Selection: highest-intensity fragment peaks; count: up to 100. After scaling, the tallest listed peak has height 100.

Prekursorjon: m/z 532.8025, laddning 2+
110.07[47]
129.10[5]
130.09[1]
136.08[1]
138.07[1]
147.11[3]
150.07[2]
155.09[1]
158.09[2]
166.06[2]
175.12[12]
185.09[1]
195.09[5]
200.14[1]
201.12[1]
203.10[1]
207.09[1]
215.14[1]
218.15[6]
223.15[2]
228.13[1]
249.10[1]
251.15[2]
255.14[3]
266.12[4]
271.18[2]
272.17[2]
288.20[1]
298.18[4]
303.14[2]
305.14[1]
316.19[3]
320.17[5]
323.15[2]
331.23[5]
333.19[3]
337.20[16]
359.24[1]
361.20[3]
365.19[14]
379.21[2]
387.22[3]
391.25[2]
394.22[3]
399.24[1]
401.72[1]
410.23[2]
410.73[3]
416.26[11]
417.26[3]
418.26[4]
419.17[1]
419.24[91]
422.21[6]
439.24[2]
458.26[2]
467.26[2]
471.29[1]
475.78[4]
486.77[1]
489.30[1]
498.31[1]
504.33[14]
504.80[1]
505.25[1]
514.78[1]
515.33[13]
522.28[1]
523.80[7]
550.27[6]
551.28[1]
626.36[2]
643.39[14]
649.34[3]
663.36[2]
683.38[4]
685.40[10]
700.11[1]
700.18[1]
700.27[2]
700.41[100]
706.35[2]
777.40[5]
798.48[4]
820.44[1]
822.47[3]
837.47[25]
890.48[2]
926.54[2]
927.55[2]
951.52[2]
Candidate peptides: {"GGIHGQVGAIR": "near certain"}
Modifications: none; Elemental formula: C45H77N17O13; Mass error: +1.7 ppm; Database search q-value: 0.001; Protein match: Small ribosomal subunit protein uS9 (rpsI, B2URH5); Residues: 71-81; Species: Akkermansia muciniphila; Order not fixed by the main ion series: none
Marked peaks:
- 110.07: imm H
- 158.09: y1-NH3
- 175.12: y1
- 195.09: internal HG
- 200.14: a3
- 223.15: internal IH-CO
- 228.13: b3
- 251.15: internal IH
- 271.18: y2-NH3
- 288.20: y2
- 323.15: internal HGQ
- 337.20: a4
- 359.24: y3
- 365.19: b4
- 394.22: a5
- 399.24: y4-NH3
- 410.73: y8-NH3++
- 416.26: y4
- 419.24: y8++
- 422.21: b5
- 475.78: y9++
- 498.31: y5-NH3
- 515.33: y5
- 523.80: prec-H2O++
- 550.27: b6
- 626.36: y6-NH3
- 643.39: y6
- 649.34: b7
- 683.38: y7-NH3
- 700.41: y7
- 777.40: b9
- 820.44: y8-NH3
- 837.47: y8
- 890.48: b10

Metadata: The sample is from Akkermansia muciniphila ATCC BAA-835. Conditions of this sample: strain: MucT (ATCC BAA-835); material: cells; medium: basal medium; treatment: vehicle control; time: 12 h. Digestion: trypsin. Instrument and fragmentation method: Orbitrap Exploris 480, HCD.